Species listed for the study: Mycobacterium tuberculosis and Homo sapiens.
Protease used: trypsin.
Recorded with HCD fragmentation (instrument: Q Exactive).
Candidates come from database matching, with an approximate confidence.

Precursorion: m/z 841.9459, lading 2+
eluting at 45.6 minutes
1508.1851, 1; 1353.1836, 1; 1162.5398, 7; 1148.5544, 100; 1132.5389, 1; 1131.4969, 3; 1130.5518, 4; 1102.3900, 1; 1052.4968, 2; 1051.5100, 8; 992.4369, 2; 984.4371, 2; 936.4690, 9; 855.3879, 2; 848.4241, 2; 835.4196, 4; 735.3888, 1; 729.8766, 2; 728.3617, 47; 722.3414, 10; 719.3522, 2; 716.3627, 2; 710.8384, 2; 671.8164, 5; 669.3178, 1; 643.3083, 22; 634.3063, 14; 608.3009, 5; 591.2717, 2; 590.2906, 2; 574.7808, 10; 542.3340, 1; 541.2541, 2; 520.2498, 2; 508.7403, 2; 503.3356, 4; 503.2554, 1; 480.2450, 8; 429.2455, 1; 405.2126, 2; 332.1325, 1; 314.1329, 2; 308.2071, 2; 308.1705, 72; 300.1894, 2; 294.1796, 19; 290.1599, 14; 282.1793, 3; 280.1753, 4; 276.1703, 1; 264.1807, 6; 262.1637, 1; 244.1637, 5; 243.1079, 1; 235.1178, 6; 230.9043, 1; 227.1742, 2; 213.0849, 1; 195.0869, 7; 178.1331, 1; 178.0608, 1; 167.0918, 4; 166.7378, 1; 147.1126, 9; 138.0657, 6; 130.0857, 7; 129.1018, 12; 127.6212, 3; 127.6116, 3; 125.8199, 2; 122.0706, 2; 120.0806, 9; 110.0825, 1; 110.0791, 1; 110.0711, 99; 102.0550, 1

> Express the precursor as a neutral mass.
1681.877 Da, i.e. (m/z − 1.00728) × 2.

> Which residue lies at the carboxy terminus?
That is lysine (K).

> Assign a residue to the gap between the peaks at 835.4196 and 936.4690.
The spacing comes out at 101.0494. That corresponds to threonine (T), residue mass 101.0477.

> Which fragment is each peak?
  147.11 y(1) +K
  294.18 y(2) +F
  480.25 y(4) +GE
  608.30 y(5) +Q
  722.34 y(6) +N
  835.42 y(7) +L
  936.47 y(8) +T
  1051.51 y(9) +D
  1148.55 y(10) +P
  574.78 y(10) 2+
  643.31 y(11) 2+ +H
  671.82 y(12) 2+ +G
  728.36 y(13) 2+ +L
  129.10 y(1)-H2O
  130.09 y(1)-NH3
  276.17 y(2)-H2O
  405.21 y(3)-H2O
  590.29 y(5)-H2O
  591.27 y(5)-NH3
  1130.55 y(10)-H2O
  634.31 y(11)-H2O 2+
  719.35 y(13)-H2O 2+
  167.09 int GH-CO
  195.09 int GH
  213.08 int PD
  235.12 int HP
  243.11 int NQ
  308.17 int LGH
  314.13 int PDT
  669.32 int PDTLNQ
  102.06 imm. E
  110.07 imm. H
  120.08 imm. F

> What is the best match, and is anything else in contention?
VKLGHPDTLNQGEFK [firm]

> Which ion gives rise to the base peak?
m/z 1148.5544: y(10), the last 10 residues (PDTLNQGEFK), charge 1+.

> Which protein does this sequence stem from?
Protein S100-A9 (S100A9, P06702, Homo sapiens), residues 24 to 38.

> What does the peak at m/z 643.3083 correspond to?
Ion y(11) 2+ is the peak at m/z 643.3083: the last 11 residues (HPDTLNQGEFK), charge 2+.